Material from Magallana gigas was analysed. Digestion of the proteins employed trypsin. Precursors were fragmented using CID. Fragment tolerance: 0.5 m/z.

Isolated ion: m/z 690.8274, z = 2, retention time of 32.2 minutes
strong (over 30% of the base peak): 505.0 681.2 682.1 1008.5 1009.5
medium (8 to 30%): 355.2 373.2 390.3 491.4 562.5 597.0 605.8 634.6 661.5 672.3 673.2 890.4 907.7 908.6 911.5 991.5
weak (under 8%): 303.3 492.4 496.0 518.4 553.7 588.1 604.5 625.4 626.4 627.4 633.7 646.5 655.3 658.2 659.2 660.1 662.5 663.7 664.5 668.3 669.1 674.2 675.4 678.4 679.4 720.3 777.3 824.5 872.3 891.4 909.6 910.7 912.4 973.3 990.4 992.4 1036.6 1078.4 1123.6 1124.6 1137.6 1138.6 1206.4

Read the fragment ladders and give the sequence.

The neutral mass calculated from the precursor m/z 690.8274 and charge 2+ is 1379.640 Da.

Reading from the C-terminal end, the y series starts at water plus a proton (19.018):
y2 303.3: +284.3 = a gap that could be F + H, or H + M(+15.99), or K/Q + R
y3 390.3: +87.0 = S
y4 491.4: +101.1 = T
y5 604.5: +113.1 = L/I
y6 661.5: +57.0 = G
y7 824.5: +163.0 = tentatively Y
y8 911.5: +87.0 = S
y9 1008.5: +97.0 = P
y10 1123.6: +115.1 = D
What is left from the last y ion to MH+: 257.0 = a gap that could be A + W, or E + K/Q, or R + T

Start at 1.007 (a proton) and follow the b series from the N-terminus:
b? 373.2: +372.2 = tentatively W + W
b? 720.3: +347.1 = residues left unassigned
b? 777.3: +57.0 = G
b? 890.4: +113.1 = L/I
b? 991.5: +101.1 = T
b? 1078.4: +86.9 = S
b? 1206.4: +128.0 = K/Q
(MH+ - H2O) less the final b ion: 156.2 = R

Sequence with mass gaps: {257.0}DPS{163.0}GLTS(K/Q)R. L stands for leucine or isoleucine, which have the same mass.

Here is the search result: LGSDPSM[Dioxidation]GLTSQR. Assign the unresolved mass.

257.0 = LGS (calculated 257.138)
163.0 = M[Dioxidation] (calculated 163.030)
Calculated mass 1379.635 Da; observed 1379.640 Da.

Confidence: 90%
Fragment ions:
303.3 y2
355.2 b4-H2O
373.2 b4
390.3 y3
491.4 y4
492.4 y4 13C
505.0 y9^2+
562.5 y10^2+
597.0 y11-H2O^2+
604.5 y5
605.8 y11^2+
634.6 y12^2+
661.5 y6
662.5 y6 13C
682.1 precursor-H2O^2+
720.3 b7
777.3 b8
824.5 y7
872.3 b9-H2O
890.4 b9
891.4 b9 13C
911.5 y8
912.4 y8 13C
990.4 y9-H2O
991.5 b10
992.4 b10 13C
1008.5 y9
1009.5 y9 13C
1078.4 b11
1123.6 y10
1124.6 y10 13C
1206.4 b12